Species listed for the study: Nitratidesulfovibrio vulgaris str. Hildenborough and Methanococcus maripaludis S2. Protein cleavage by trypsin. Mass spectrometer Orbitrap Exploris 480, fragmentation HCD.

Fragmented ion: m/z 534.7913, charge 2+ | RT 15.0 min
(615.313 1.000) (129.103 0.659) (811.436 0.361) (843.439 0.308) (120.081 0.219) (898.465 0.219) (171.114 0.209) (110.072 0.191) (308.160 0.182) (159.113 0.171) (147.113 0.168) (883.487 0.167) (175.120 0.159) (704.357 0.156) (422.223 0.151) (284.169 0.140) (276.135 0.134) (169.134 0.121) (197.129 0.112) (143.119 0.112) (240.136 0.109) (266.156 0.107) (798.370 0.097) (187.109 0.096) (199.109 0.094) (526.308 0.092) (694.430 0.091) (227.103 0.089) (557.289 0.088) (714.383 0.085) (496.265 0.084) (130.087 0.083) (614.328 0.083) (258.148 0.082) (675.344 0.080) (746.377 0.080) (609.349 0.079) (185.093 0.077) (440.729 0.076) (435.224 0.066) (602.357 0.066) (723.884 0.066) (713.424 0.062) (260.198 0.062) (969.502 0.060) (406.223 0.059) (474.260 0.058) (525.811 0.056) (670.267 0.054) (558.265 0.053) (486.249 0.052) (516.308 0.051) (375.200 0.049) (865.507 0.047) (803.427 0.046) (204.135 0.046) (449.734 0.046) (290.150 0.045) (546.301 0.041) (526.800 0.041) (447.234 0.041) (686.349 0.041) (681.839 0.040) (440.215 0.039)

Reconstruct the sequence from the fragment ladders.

The precursor ion (m/z 534.7913, charge 2+) has a neutral mass of 1067.568 Da.

The y series goes from the C-terminus, and its starting value is water plus a proton (19.018):
y1 175.120: +156.102 = R
y2 290.150: +115.030 = D
y 615.313: +325.163 = a gap of unknown composition
y 714.383: +99.070 = V
y 811.436: +97.053 = P
y 898.465: +87.029 = S
y 969.502: +71.037 = A
Delta (MH+ - last y): 99.07 = V

b series, reading in from the N-terminus, initial value a proton (1.007):
b2 171.114: +170.107 = maybe A + V, or G + L/I; order not shown
b3 258.148: +87.034 = S

Combined: VASPV[gap 325.163]DR. These steps give only the mass of each gap.

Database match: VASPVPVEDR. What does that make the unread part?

325.163: PVE, 325.164 by calculation
Whole peptide: calculated 1067.561 Da, measured 1067.568.

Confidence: confident
Interpreted peaks: 143.119 is a2 | 171.114 is b2 | 175.120 is y1 | 240.136 is b3-18 | 258.148 is b3 | 290.150 is y2 | 308.160 is y5^2+ | 406.223 is y7^2+ | 440.729 is y8-18^2+ | 449.734 is y8^2+ | 615.313 is y5 | 714.383 is y6 | 811.436 is y7 | 898.465 is y8 | 969.502 is y9